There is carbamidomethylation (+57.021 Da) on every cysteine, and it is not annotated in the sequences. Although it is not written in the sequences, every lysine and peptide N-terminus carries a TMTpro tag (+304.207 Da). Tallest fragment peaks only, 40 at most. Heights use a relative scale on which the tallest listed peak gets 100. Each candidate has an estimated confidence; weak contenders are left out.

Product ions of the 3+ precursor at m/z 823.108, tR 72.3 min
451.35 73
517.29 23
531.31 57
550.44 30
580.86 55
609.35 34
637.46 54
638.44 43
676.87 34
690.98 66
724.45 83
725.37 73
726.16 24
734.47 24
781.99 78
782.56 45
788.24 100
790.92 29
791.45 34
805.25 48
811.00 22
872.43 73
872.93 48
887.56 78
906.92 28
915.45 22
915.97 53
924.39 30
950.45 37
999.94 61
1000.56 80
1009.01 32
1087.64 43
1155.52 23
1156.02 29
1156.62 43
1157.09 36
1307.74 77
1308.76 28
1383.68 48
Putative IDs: {"FADGQTHVGYSLYSSVK": "99%"}
PTMs: only the fixed ones | Chemical formula: C100[13C]14H173N23[15N]4O33 | Calculated monoisotopic mass: 2466.3040 Da | Intensity explained: 51% | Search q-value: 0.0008 | Precursor neutral mass: 2466.302 Da | Cleavage: one end was not made by the enzyme | Residues the ladder does not order: F1-D3, G4-T6
Peak annotations: 724.45: y4 | 1000.56: y6 | 887.56: y5 | 1307.74: y9 | 872.43: b13++ | 451.35: y1 | 690.98: b10++ | 531.31: b7++ | 580.86: b8++ | 637.46: y3 | 1087.64: y7 | 609.35: b9++ | 1009.01: b16++ or y16++ | 924.39: b6 | 550.44: y2 | 790.92: b12++ | 1308.76: y9 isotope | 734.47: b11++ | 915.45: y14++

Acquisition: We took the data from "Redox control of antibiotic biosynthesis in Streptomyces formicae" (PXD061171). Source species: Streptomyces formicae. The peptides come from proteins digested with trypsin. Precursors were fragmented using CID; instrument: Orbitrap Eclipse. Low-resolution MS/MS; allow 0.5 m/z on fragment masses.